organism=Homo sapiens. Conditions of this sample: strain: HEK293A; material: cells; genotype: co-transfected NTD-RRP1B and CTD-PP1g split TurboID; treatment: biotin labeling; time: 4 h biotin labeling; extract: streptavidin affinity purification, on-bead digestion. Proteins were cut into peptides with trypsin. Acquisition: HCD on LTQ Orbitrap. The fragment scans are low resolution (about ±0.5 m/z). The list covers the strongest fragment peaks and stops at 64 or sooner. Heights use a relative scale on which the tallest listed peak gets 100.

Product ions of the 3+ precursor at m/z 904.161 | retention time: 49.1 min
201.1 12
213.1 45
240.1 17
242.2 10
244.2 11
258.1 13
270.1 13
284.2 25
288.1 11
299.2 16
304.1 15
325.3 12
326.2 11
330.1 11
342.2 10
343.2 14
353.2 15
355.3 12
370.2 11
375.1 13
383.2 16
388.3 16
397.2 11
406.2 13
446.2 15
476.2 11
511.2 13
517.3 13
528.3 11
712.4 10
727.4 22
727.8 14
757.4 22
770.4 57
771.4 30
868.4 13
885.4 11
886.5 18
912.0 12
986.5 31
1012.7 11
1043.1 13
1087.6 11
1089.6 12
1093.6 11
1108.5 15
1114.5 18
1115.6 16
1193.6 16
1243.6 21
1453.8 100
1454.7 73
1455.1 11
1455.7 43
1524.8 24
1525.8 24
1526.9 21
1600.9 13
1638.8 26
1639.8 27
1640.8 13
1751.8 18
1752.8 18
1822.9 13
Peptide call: LVLGLSFSAALNAPIEKTDFGIFRM
Confidence: confident
Alternatives: -
PTMs: none
Calculated mass: 2709.4564 Da
Share of listed intensity explained: 53%
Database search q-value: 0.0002
Source protein: Methylcrotonoyl-CoA carboxylase beta chain, mitochondrial (MCCC2, Q9HCC0)
Position in protein: 539-563
Species: Homo sapiens
Neutral mass: 2709.461 Da
Order taken from the database: L1-V2, L3-G4, S6-A9, P14-I15, F20-M25
Fragment matches:
201.1 12 ?
213.1 45 b2
240.1 17 ?
242.2 10 ?
244.2 11 ?
258.1 13 ?
270.1 13 ?
284.2 25 ?
288.1 11 y2-H2O
299.2 16 ?
304.1 15 ?
325.3 12 ?
326.2 11 ?
330.1 11 ?
342.2 10 ?
343.2 14 ?
353.2 15 ?
355.3 12 a4
370.2 11 ?
375.1 13 ?
383.2 16 b4
388.3 16 ?
397.2 11 ?
406.2 13 ?
446.2 15 ?
476.2 11 ?
511.2 13 ?
517.3 13 ?
528.3 11 ?
712.4 10 b7-H2O
727.4 22 y12++
727.8 14 ?
757.4 22 ?
770.4 57 y6
771.4 30 y6 isotope
868.4 13 y7-NH3
885.4 11 y7
886.5 18 ?
912.0 12 y16++
986.5 31 y8
1012.7 11 ?
1043.1 13 ?
1087.6 11 ?
1089.6 12 ?
1093.6 11 ?
1108.5 15 y20++
1114.5 18 y9
1115.6 16 ?
1193.6 16 ?
1243.6 21 y10
1453.8 100 y12
1454.7 73 y12 isotope
1455.1 11 ?
1455.7 43 ?
1524.8 24 y13
1525.8 24 y13 isotope
1526.9 21 ?
1600.9 13 ?
1638.8 26 y14
1639.8 27 y14 isotope
1640.8 13 ?
1751.8 18 y15
1752.8 18 y15 isotope
1822.9 13 y16